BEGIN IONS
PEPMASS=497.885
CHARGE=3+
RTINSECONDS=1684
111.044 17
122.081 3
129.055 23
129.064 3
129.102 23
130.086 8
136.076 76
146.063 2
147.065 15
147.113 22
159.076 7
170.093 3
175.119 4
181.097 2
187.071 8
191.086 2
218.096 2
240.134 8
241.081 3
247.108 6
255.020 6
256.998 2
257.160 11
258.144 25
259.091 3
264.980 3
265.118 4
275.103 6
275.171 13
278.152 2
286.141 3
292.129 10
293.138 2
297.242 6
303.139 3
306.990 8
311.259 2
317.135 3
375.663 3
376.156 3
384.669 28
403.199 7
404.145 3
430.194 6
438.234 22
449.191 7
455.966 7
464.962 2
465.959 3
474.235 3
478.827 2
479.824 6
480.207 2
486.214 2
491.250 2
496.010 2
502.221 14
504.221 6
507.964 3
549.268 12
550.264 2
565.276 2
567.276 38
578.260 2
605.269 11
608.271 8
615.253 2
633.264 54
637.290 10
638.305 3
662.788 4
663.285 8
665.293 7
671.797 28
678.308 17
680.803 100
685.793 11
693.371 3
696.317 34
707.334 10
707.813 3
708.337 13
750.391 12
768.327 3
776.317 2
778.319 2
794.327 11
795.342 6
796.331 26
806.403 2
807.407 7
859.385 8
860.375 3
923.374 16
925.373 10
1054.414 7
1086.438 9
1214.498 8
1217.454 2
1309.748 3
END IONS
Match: MSREEYEEYQK
ID confidence: confident, 99%
Alternatives: none close
Modifications: none
Elemental formula: C63H94N16O24S
Theoretical neutral mass: 1490.6348 Da
Intensity explained: 61%
Organism: Homo sapiens
Neutral mass: 1490.633 Da
Stretches of unproven order: R3-E4
Labelled peaks:
m/z 129.102: y1-H2O+
m/z 130.086: y1-NH3+
m/z 136.076: imm(Y)
m/z 147.113: y1+
m/z 191.086: a2+
m/z 241.081: int EE-H2O
m/z 257.160: y2-H2O+
m/z 258.144: y2-NH3+
m/z 259.091: int EE
m/z 275.171: y2+
m/z 292.129: int YQ
m/z 317.135: b5++
m/z 430.194: y6++
m/z 438.234: y3+
m/z 486.214: b4-H2O+
m/z 502.221: int SREE
m/z 504.221: b4+
m/z 549.268: y4-H2O+
m/z 567.276: y4+
m/z 578.260: int REEY
m/z 605.269: a5+
m/z 615.253: b5-H2O+
m/z 633.264: b5+
m/z 637.290: y9++
m/z 671.797: y10-H2O++
m/z 678.308: y5-H2O+
m/z 680.803: y10++
m/z 696.317: y5+
m/z 778.319: b6-H2O+
m/z 796.331: b6+
m/z 859.385: y6+
m/z 925.373: b7+
m/z 1054.414: b8+

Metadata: The sample is from Homo sapiens. Acquired with HCD fragmentation.